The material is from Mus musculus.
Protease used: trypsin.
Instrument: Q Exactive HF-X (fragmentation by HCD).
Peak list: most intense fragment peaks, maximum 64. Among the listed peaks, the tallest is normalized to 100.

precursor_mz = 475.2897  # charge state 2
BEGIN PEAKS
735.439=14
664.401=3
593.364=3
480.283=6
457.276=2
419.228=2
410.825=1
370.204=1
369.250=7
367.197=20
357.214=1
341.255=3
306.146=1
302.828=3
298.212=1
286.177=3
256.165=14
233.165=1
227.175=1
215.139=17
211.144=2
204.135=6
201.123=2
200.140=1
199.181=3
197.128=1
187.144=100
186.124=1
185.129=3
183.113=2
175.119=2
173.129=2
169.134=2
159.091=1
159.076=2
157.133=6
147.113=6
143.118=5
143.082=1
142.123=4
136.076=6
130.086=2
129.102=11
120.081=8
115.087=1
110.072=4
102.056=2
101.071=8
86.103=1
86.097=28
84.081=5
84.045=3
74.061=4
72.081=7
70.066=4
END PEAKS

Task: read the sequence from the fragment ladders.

For precursor m/z 475.2897 and charge 2+: neutral mass 948.565 Da.

In the y series, reading runs from the C-terminus and begins at water plus a proton (19.018):
y1 147.113: +128.095 = K
y2 204.135: +57.022 = G
y3 367.197: +163.062 = Y
y4 480.283: +113.086 = L/I
y5 593.364: +113.081 = L/I
y6 664.401: +71.037 = A
y7 735.439: +71.038 = A
Last y -> MH+ (whole peptide): 214.13 = tentatively L/I + T, order unknown

Stepping through the b ions from the N-terminus, beginning from a proton (1.007):
b2 215.139: +214.132 = tentatively L/I + T, order unknown
b3 286.177: +71.038 = A
b4 357.214: +71.037 = A

These steps get as far as (214.132 Da)AALLYGK, leaving the gaps open. Any L could be I.

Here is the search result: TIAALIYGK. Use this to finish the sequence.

214.132 Da is TI, whose residues add up to 214.132.
The whole peptide comes to 948.564 Da, against 948.565 measured.

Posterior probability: 99%
Explained peaks: 147.113 = y1, 204.135 = y2, 367.197 = y3, 480.283 = y4, 593.364 = y5, 664.401 = y6, 735.439 = y7, 215.139 = b2, 286.177 = b3, 357.214 = b4, 129.102 = y1-H2O, 130.086 = y1-NH3, 186.124 = y2-H2O, 197.128 = b2-H2O, 74.061 = a1, 187.144 = a2, 115.087 = AA-CO internal, 143.082 = AA internal, 157.133 = IA-CO internal, 185.129 = IA internal, 199.181 = LI-CO internal, 227.175 = LI internal, 256.165 = IAA internal, 298.212 = ALI internal, 369.250 = IAAL internal, 84.081 = imm(K-NH3), 86.097 = imm(L/I), 136.076 = imm(Y)